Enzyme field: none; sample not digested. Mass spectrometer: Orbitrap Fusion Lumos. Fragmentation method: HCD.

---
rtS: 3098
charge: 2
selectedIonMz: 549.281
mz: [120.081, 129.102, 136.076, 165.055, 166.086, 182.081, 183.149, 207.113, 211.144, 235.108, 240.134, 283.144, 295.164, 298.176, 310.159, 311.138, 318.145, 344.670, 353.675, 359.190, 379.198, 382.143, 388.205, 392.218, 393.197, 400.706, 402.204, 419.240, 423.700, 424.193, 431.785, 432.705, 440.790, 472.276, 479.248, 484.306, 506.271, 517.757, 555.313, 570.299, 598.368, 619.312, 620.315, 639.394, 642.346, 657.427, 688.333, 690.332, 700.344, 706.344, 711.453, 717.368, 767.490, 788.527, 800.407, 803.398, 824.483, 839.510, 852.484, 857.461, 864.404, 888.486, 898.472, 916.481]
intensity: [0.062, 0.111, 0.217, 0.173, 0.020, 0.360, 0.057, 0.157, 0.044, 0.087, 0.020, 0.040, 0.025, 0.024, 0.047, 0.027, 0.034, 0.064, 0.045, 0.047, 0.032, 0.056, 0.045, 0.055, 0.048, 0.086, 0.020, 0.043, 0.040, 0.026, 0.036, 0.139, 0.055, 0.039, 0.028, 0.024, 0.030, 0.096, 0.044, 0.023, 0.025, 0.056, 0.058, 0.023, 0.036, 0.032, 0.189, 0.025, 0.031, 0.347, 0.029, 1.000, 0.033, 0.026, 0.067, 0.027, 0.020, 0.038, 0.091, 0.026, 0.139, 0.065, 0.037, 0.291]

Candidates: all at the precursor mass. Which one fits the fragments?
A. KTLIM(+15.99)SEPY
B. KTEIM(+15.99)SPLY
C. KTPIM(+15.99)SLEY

KTEIM(+15.99)SPLY, choice B. Matched b and y ions per candidate: 2 for A, 13 for B and 2 for C.

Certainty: 99%
Peaks accounted for: 136.076 = Imm-Y, 182.081 = y1, 295.164 = y2, 298.176 = internal-SPL, 310.159 = b5(2+), 344.670 = b6-H2O(2+), 353.675 = b6(2+), 359.190 = b3, 392.218 = y3, 393.197 = b7-H2O(2+), 402.204 = b7(2+), 472.276 = b4, 479.248 = y4, 555.313 = b5-CH4SO, 619.312 = b5, 642.346 = b6-CH4SO, 688.333 = b6-H2O, 706.344 = b6, 803.398 = b7, 852.484 = b8-CH4SO, 888.486 = a8, 898.472 = b8-H2O, 916.481 = b8